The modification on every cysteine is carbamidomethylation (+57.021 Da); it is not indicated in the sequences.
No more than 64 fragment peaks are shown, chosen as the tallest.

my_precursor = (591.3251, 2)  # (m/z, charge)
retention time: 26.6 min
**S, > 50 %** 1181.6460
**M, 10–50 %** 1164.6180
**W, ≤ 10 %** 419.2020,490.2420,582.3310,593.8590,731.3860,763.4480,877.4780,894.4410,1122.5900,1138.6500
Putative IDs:
- RFN(+0.98)ALQYLR: 40%
- something unlisted: 60%
Measured neutral mass: 1180.636 Da
Identified fragments:
prec: 1181.6460
y6: 763.4480
b3: 419.2020
b6: 731.3860
b7: 894.4410
b4: 490.2420

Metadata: Sample organism: Homo sapiens. The study asks which factors drive structural valve deterioration of bioprosthetic heart valves fixed with ethylene glycol diglycidyl ether (EGDE) instead of glutaraldehyde. Proteomes of EGDE-treated bioprosthetic valves explanted because of structural valve deterioration were compared with native aortic valves excised for calcific aortic valve disease. Digestion of the proteins employed trypsin. Measurements were performed with maXis as the instrument.